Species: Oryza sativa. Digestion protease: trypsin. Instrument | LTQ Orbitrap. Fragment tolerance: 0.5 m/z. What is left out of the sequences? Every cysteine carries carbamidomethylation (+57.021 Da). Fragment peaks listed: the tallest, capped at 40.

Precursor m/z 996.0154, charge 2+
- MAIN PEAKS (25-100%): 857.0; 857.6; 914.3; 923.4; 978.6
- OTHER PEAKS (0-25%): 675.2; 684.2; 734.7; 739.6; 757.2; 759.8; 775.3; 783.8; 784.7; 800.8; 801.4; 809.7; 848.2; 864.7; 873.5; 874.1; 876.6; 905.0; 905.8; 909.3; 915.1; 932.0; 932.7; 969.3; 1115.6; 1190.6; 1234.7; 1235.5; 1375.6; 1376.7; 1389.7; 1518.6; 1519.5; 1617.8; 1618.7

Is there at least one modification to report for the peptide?
No.

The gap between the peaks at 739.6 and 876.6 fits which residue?
That is a gap of 137.0, so it matches histidine (H) (residue mass 137.1).

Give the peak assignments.
mz,ion
739.6,y6
876.6,y7
1190.6,y9
1375.6,y11
757.2,y12++
857.0,y14++
801.4,b7
1115.6,b9
1389.7,b11
1518.6,b12
759.8,b12++
1617.8,b13
809.7,b13++
873.5,b14++
923.4,b15++
848.2,y14-H2O++
969.3,b8-H2O
1234.7,b10-H2O
914.3,y15++ or b15-H2O++
1235.5,b10-H2O 13C
1376.7,y11 13C
1519.5,b12 13C
1618.7,b13 13C

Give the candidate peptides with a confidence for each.
1. YDTVHGQWKHHEVKVK (0.99)